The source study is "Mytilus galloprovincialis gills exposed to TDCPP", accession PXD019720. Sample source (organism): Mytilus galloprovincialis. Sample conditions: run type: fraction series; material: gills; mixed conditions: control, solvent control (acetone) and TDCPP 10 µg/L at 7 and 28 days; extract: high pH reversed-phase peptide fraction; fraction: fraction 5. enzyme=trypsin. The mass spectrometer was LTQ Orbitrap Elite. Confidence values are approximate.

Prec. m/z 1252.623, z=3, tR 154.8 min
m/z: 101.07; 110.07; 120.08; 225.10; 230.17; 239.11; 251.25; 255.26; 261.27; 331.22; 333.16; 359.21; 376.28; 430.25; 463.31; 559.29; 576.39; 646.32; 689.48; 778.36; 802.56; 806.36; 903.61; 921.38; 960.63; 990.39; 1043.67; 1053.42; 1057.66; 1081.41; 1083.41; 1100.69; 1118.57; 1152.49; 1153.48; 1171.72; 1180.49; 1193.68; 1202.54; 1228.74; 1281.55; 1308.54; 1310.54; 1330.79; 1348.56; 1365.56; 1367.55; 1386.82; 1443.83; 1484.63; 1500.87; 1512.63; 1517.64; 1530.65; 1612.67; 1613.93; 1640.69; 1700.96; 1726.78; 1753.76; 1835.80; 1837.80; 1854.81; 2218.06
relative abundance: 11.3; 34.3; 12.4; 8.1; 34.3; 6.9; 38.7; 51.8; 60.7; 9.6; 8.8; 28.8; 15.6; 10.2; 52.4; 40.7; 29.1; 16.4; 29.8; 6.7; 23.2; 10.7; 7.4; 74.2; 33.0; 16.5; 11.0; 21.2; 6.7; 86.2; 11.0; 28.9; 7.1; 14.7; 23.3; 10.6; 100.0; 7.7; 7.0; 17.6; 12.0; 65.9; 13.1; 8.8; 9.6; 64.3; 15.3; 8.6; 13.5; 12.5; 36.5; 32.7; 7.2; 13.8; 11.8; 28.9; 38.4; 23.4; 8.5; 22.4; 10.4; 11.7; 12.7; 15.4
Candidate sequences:
1. [TMT6plex]-EAESC[Carbamidomethyl]DC[Carbamidomethyl]VQGFQLTHSLGGGTGAGM[Oxidation]GTLLISK[TMT6plex] - 99%
PTMs: a TMT 6/10/11-plex tag on the N-terminus, carbamidomethylation on C5, carbamidomethylation on C7, oxidation on M25 and a TMT 6/10/11-plex tag on K32
Elemental formula: C152[13C]8H261N41[15N]2O54S3
Bonds covered: 20 of 31
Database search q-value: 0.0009
Protein: Tubulin beta chain (MGAL_10B069054, A0A8B6BWE2)
Protein positions: 123-154
Species: Mytilus galloprovincialis
Observed mass: 3754.847 Da
Order taken from the database: L13-T14, H15-M25
Peaks accounted for: y1 = 376.28, y2 = 463.31, y3 = 576.39, y4 = 689.48, y5 = 802.56, y6 = 903.61, y7 = 960.63, b1 = 359.21, b2 = 430.25, b3 = 559.29, b4 = 646.32, b5 = 806.36, b6 = 921.38, b7 = 1081.41, b8 = 1180.49, b9 = 1308.54, b10 = 1365.56, b11 = 1512.63, b12 = 1640.69, b14 = 1854.81, y8-CH4SO = 1043.67, y9-CH4SO = 1100.69, y10-CH4SO = 1171.72, y11-CH4SO = 1228.74, y13-CH4SO = 1386.82, y15-CH4SO = 1500.87, b14-NH3 = 1837.80, a1 = 331.22, a5 = 778.36, a7 = 1053.42, a8 = 1152.49, a11 = 1484.63, internal HS = 225.10, internal TH = 239.11, internal QGF = 333.16, imm(Q) = 101.07, imm(H) = 110.07, imm(F) = 120.08, intact tag = 230.17